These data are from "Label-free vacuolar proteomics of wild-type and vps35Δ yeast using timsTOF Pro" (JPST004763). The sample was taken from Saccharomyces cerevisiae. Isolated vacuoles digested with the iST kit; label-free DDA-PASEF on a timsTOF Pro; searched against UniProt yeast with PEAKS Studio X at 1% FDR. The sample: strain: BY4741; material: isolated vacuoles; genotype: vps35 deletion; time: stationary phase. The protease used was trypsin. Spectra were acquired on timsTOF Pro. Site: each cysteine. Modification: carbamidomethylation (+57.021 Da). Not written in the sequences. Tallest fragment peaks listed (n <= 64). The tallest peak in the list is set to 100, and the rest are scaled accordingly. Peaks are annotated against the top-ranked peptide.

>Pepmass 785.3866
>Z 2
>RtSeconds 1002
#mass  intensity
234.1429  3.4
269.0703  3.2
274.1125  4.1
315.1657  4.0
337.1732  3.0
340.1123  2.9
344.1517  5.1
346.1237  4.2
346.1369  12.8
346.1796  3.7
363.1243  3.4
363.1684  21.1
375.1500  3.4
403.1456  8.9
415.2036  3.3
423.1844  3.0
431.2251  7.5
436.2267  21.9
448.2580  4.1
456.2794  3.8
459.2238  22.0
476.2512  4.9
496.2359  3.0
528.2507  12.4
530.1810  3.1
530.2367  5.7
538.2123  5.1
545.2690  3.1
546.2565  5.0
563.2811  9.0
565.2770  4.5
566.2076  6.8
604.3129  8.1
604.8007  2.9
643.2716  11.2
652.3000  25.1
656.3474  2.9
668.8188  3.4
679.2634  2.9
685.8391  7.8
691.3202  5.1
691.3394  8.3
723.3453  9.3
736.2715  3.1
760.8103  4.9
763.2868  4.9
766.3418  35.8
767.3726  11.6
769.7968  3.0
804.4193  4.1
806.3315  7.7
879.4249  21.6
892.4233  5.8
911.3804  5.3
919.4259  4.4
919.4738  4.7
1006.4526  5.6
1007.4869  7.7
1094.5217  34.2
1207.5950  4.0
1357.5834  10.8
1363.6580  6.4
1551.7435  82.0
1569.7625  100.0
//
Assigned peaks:
- 436.2267: y3 +FNR
- 565.2770: y4 +E
- 652.3000: y5 +S
- 766.3418: y6 +N
- 879.4249: y7 +L
- 1007.4869: y8 +Q
- 1094.5217: y9 +S
- 1207.5950: y10 +L
- 604.3129: y10++
- 685.8391: y11++ +Y
- 363.1684: b3 +QAY
- 476.2512: b4 +L
- 563.2811: b5 +S
- 691.3394: b6 +Q
- 804.4193: b7 +L
- 346.1369: b3-NH3
- 459.2238: b4-NH3
- 545.2690: b5-H2O
- 546.2565: b5-NH3
- 448.2580: a4
- 1569.7625: p
- 315.1657: internal LNS
Peptide: QAYLSQLNSEFNR
Conf.: almost certain
Molecular formula: C68H104N20O23
Monoisotopic mass: 1568.7583 Da
Share of listed intensity explained: 55%
Protein match: Chromatin-remodeling ATPase INO80 (INO80, P53115)
Protein positions: 47-59
Species: Saccharomyces cerevisiae
Measured neutral mass: 1568.759 Da
Order not shown by the fragments: Q1-A2, F11-R13
Likely also present: SADEYSLYDMYSK [z=2] - y2 234.1429, b4 403.1456, y4 528.2507, b5 566.2076, y5 643.2716, y6 806.3315, y7 919.4259, y8 1006.4526